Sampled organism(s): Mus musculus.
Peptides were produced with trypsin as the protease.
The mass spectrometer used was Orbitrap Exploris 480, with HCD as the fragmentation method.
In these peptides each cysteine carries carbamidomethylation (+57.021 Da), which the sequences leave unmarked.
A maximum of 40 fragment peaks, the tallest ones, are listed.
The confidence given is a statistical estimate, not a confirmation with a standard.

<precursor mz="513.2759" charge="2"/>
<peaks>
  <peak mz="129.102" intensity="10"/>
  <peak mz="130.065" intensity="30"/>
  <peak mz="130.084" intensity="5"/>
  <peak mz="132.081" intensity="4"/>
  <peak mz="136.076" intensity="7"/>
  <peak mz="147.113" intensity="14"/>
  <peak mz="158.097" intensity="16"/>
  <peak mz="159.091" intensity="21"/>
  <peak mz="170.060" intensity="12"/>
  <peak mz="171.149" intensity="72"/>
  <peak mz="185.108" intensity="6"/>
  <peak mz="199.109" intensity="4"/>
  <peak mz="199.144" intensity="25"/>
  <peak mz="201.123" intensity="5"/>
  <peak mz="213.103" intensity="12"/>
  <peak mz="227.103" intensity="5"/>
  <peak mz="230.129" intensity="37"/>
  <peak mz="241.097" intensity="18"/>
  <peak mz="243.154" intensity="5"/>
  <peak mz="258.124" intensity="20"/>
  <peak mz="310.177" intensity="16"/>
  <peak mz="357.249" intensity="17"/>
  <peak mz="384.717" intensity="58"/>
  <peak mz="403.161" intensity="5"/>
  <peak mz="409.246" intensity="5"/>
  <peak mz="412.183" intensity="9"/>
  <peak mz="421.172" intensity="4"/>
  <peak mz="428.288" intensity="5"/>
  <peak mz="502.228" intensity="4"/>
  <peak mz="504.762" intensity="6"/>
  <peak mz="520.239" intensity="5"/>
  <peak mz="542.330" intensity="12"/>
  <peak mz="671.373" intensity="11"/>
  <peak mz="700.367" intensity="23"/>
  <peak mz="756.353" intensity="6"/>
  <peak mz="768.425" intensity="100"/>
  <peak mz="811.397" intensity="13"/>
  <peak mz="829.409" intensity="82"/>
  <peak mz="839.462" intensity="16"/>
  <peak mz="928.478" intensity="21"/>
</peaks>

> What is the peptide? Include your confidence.
1. WAPENAPLK | firm, 99%

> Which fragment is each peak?
y1 = 147.113 | y3 = 357.249 | y4 = 428.288 | y5 = 542.330 | y6 = 671.373 | y7 = 768.425 | y7^2+ = 384.717 | y8 = 839.462 | b2 = 258.124 | y1-18 = 129.102 | y1-17 = 130.084 | a2 = 230.129 | precursor-17^2+ = 504.762 | int(PE-28) = 199.109 | int(PE) = 227.103 | int(APEN) = 412.183 | imm(W) = 159.091

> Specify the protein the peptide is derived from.
Cofilin-1 (Cfl1, P18760), residues 104 to 112.